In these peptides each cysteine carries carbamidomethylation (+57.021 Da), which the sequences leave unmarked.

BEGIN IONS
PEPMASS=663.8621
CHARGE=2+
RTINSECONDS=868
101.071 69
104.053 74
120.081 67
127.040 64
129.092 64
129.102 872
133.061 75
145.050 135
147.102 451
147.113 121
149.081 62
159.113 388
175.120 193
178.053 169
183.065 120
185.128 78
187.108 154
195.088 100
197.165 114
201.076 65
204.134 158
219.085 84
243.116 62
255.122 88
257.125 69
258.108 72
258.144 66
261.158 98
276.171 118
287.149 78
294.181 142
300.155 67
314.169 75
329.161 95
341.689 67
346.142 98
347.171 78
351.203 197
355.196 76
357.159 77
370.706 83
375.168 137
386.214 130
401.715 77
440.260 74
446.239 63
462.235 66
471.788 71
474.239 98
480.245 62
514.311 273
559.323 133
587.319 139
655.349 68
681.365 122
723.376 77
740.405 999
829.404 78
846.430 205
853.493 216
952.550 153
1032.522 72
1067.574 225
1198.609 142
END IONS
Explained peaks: 175.120 y1 | 386.214 y3 | 514.311 y4 | 740.405 y6 | 370.706 y6(2+) | 853.493 y7 | 952.550 y8 | 1067.574 y9 | 1198.609 y10 | 375.168 b3 | 474.239 b4 | 587.319 b5 | 723.376 y6-NH3 | 243.116 b2-NH3 | 357.159 b3-H2O | 347.171 a3 | 446.239 a4 | 559.323 a5 | 655.349 precursor-NH3(2+) | 346.142 internal-MDV | 355.196 internal-PEK | 104.053 imm M
Sequence: KMDVLPEKPNR, very high, 99%
Modified residues: none
Share of listed intensity explained: 40%
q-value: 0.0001
Protein match: Flagellar associated protein (fap144, A8JG37)
Species: Chlamydomonas reinhardtii
Measured neutral mass: 1325.710 Da

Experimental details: Taxonomy: Chlamydomonas reinhardtii. Conditions of this sample: strain: 21gr (CC-1690, mt+); genotype: wild type; material: cilia. Proteolysis was carried out with trypsin. For these measurements the instrument was Q Exactive HF and fragmentation was done by HCD.